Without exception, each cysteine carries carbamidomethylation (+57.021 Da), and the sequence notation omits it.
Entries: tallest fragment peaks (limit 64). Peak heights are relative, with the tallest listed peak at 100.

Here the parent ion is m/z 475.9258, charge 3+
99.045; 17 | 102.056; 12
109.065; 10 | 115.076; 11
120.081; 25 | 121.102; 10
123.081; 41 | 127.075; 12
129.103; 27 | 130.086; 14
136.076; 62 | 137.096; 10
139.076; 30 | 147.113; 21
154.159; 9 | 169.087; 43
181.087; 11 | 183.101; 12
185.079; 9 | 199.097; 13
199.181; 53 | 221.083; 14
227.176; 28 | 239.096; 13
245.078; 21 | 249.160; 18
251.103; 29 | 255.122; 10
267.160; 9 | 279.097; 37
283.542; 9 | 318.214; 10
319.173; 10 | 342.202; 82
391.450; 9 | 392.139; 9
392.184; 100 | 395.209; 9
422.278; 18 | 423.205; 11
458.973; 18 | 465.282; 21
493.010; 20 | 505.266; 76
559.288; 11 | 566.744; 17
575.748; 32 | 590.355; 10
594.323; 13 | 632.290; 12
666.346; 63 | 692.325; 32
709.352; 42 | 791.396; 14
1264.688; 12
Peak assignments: 147.11 y1 +K | 318.21 y2 +K(+43.01) | 465.28 y3 +F | 594.32 y4 +E | 709.35 y5 +D | 227.18 b2 +LI | 342.20 b3 +D | 505.27 b4 +Y | 129.10 y1-H2O | 130.09 y1-NH3 | 692.33 y5-NH3 | 791.40 y6-NH3 | 199.18 a2 | 392.18 internal IDY | 102.06 immonium E | 120.08 immonium F | 136.08 immonium Y
Interpretation: LIDYLVDEFK(+43.01)K
ID confidence: 90%
Modifications: carbamylation on K10 | Chemical formula: C67H104N14O20 | Calculated monoisotopic mass: 1424.7551 Da | Matched intensity: 49% | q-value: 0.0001 | Taxon: Pseudomonas aeruginosa | Observed mass: 1424.756 Da | Order taken from the database: L5-V6

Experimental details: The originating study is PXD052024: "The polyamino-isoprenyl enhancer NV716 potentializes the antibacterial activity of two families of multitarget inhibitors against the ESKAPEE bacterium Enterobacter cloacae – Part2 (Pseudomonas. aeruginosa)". The sample derives from Pseudomonas aeruginosa BWHPSA046. The protein sample was treated with trypsin for digestion. Source instrument: Q Exactive Plus. Processing: isotope clusters collapsed and converted to charge 1; other peaks left as measured.